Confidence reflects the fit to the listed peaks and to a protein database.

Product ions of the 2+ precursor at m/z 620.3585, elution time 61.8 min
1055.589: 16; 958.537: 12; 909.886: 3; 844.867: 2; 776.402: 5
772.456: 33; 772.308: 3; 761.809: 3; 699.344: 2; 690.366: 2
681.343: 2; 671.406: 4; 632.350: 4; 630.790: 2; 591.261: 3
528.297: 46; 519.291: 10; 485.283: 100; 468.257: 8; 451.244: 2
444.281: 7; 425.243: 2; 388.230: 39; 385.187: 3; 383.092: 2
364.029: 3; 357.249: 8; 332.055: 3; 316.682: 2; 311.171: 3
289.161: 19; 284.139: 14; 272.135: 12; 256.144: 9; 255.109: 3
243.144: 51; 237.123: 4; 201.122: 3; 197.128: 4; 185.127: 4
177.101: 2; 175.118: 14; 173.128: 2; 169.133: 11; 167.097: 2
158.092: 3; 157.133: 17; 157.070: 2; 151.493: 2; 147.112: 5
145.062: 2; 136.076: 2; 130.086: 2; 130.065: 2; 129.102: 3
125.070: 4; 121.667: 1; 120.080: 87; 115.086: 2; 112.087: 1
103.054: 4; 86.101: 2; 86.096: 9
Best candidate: AIPWTNISPLK
Chance of being right: 99%
Mass error: +0.1 ppm
Share of listed intensity explained: 30%
Backbone bonds with an ion: 7 of 10
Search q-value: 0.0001
Explained peaks: y(1) 147.112, y(3) 357.249, y(4) 444.281, y(6) 671.406, y(7) 772.456, y(8) 958.537, y(9) 1055.589, y(9)^2+ 528.297, b(2) 185.127, b(4) 468.257, y(1)-H2O 129.102, y(1)-NH3 130.086, y(9)-H2O^2+ 519.291, a(2) 157.133, int. PWT 385.187, int. PWTNIS 699.344, L/I immonium 86.096

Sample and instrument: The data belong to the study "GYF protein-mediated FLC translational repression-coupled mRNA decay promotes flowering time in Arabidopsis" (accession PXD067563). The specimen is from Arabidopsis thaliana. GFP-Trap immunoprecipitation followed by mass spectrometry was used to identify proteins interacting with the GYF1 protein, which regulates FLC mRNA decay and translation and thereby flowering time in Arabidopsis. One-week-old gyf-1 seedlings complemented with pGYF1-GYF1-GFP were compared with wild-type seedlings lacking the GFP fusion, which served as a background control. Recorded for this sample: material: seedlings; time: 1 week old; genotype: wild type; treatment: GFP-Trap pull-down; extract: GFP-Trap immunoprecipitate, on-bead digest. Proteins were proteolysed with trypsin. Precursors were fragmented using HCD; instrument: Orbitrap Eclipse.